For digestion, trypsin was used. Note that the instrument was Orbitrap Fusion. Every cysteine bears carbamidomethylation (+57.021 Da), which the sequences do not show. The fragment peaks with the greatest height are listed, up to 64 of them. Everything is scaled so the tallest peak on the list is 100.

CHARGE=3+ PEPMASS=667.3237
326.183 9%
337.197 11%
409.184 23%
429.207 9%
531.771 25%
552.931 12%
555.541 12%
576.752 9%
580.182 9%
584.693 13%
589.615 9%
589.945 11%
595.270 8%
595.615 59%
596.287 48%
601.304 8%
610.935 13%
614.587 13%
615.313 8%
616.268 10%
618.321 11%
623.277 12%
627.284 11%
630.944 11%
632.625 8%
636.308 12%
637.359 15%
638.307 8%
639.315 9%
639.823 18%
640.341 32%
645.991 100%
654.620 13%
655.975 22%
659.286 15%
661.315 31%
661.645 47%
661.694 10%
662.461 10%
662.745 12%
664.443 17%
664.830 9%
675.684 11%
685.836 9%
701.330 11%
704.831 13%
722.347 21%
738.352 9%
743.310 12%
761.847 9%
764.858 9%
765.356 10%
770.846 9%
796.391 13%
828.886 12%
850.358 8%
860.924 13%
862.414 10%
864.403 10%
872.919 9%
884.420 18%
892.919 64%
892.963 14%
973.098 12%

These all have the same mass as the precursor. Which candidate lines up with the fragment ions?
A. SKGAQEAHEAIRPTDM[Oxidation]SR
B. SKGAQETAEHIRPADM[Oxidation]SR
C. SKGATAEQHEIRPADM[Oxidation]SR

A
For the b and y ions, the match counts are 11 for A, 7 for B and 5 for C.

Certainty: very high, 99%
Fragment annotation:
b4-H2O: 326.183
y3: 409.184
y9^2: 531.771
y16^3: 595.615
y10^2: 596.287
b6: 601.304
y17^3: 638.307
b12^2: 639.823
parent-CH4SO^3: 645.991
parent-H2O^3: 661.315
parent-NH3^3: 661.645
y11^2: 664.830
y13^2: 764.858
y13^2 13C: 765.356
b15^2: 796.391
y14^2: 828.886
y15^2: 864.403
y16-NH3^2: 884.420
y16^2: 892.919